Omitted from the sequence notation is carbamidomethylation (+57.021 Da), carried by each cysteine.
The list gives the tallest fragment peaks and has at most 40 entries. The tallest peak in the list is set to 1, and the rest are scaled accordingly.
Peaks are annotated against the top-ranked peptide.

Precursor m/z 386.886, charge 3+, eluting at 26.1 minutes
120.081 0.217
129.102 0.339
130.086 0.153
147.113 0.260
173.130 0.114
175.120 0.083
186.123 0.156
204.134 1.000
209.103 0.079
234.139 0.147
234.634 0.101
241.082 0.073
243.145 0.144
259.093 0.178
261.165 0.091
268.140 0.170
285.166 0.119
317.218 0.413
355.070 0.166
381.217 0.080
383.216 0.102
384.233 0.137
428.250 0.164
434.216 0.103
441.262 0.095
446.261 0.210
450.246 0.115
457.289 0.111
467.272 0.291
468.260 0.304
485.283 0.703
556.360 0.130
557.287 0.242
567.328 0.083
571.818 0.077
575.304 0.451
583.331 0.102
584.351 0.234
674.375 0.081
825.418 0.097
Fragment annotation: 129.10: y1-H2O+; 130.09: y1-NH3+; 147.11: y1+; 186.12: y2-H2O+; 204.13: y2+; 234.14: b4-H2O++; 234.63: b4-NH3++; 241.08: internal EE-H2O; 243.15: b4++; 259.09: internal EE; 268.14: b2-NH3+; 285.17: b2+; 317.22: y3+; 384.23: b3+; 428.25: y4-H2O+; 446.26: y4+; 457.29: a4+; 467.27: b4-H2O+; 468.26: b4-NH3+; 485.28: b4+; 556.36: a5+; 557.29: y5-H2O+; 567.33: b5-NH3+; 575.30: y5+; 584.35: b5+; 674.38: y6+
Best hit: QRVTVEEIGK
Assignment confidence: 99%
Theoretical neutral mass: 1157.6404 Da | Matched intensity: 81% | Bond coverage: 8 of 9 | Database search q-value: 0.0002 | Protein match: DNA, SC111 (AO090701000238, Q2U8Z1) | Protein positions: 36-45 | Measured neutral mass: 1157.636 Da

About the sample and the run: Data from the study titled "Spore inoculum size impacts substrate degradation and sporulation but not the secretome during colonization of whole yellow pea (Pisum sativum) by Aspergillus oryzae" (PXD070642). Organisms in this study: Lathyrus oleraceus and Aspergillus oryzae RIB40. Experimental condition: material: aqueous extract of colonized pea; time: 7 days; medium: whole yellow pea (solid-state fermentation). Peptides were generated by digestion with trypsin. The peptides were measured on Orbitrap Exploris 480.